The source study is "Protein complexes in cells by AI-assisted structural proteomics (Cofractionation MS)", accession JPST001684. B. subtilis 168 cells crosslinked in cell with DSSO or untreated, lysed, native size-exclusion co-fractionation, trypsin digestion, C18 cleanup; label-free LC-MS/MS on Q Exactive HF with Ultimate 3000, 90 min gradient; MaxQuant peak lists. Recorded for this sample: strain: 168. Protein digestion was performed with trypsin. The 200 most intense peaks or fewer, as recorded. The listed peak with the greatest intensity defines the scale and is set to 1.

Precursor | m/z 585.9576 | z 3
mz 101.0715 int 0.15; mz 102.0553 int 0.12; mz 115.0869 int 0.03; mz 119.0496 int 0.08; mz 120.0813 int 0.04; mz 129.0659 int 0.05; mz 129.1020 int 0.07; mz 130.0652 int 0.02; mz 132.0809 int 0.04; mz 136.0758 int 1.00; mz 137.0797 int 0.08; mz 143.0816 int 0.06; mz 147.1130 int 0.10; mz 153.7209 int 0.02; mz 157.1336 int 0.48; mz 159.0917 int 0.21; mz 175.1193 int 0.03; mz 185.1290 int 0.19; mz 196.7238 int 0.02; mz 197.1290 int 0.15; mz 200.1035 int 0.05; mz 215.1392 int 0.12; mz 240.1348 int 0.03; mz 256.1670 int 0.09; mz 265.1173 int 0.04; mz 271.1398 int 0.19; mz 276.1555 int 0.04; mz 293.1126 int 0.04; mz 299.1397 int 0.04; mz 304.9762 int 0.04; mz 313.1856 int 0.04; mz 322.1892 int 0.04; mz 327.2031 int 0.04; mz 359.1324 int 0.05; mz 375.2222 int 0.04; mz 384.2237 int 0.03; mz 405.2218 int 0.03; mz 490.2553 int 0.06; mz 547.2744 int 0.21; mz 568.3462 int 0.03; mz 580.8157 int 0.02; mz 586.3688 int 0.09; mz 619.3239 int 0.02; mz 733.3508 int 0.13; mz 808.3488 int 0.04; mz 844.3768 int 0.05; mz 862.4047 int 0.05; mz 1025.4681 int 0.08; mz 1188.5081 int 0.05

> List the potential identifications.
AIAAQLYYEWGDVEK
Estimated confidence: 0.99
Runners-up: -

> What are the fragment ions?
101.0715 Imm-Q, 102.0553 Imm-E, 115.0869 int. AA-CO, 129.1020 y1-H2O, 136.0758 Imm-Y, 137.0797 Imm-Y 13C, 143.0816 int. AA, 147.1130 y1, 157.1336 a2, 159.0917 Imm-W, 185.1290 b2, 200.1035 int. AQ, 256.1670 b3, 265.1173 int. YE-CO, 271.1398 int. AAQ, 276.1555 y2, 293.1126 int. YE, 313.1856 int. AQL, 327.2031 b4, 375.2222 y3, 384.2237 int. IAAQ, 490.2553 y4, 547.2744 y5, 568.3462 b6, 733.3508 y6, 844.3768 y7-H2O, 862.4047 y7, 1025.4681 y8, 1188.5081 y9

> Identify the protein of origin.
TPR repeat-containing protein YpiA (ypiA, P54389), residues 37 to 51.

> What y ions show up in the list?
y1, y2, y3, y4, y5, y6, y7, y8 and y9.